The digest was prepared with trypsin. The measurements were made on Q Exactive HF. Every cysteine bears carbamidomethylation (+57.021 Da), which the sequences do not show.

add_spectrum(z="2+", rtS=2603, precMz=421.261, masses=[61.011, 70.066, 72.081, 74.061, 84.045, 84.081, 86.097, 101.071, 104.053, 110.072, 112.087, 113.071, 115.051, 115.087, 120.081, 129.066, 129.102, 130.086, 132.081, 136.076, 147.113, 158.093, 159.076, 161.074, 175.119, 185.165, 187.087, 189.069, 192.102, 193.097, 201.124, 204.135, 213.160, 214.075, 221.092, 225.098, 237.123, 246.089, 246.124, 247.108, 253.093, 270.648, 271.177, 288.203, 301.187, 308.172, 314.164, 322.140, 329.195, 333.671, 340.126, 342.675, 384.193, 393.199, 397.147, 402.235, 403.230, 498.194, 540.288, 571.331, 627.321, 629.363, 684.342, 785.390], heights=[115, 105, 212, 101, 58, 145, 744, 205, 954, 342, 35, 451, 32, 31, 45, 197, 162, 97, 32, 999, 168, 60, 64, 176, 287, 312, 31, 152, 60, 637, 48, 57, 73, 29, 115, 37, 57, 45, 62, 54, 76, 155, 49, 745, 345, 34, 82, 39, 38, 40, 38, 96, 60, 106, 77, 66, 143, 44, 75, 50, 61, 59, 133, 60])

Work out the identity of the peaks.
y1+ +K = 147.113, y2+ +G = 204.135, y3+ +P = 301.187, y4+ +T = 402.235, y7+ +AGV = 629.363, b2+ +IV = 213.160, y1-H2O+ = 129.102, y1-NH3+ = 130.086, a2+ = 185.165, imm. P = 70.066, imm. V = 72.081, imm. T = 74.061, imm. K-NH3 = 84.081, imm. L/I = 86.097

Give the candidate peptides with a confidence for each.
- IVAGVTPGK (99%)
Apparently also in the isolation window: AGMGYTGSHDLR, charge 3, m/z 422.20; its peaks: b2+ = 129.066, y1+ = 175.119, y2+ = 288.203, y3+ = 403.230, y4+ = 540.288, y5+ = 627.321, y6+ = 684.342, y7+ = 785.390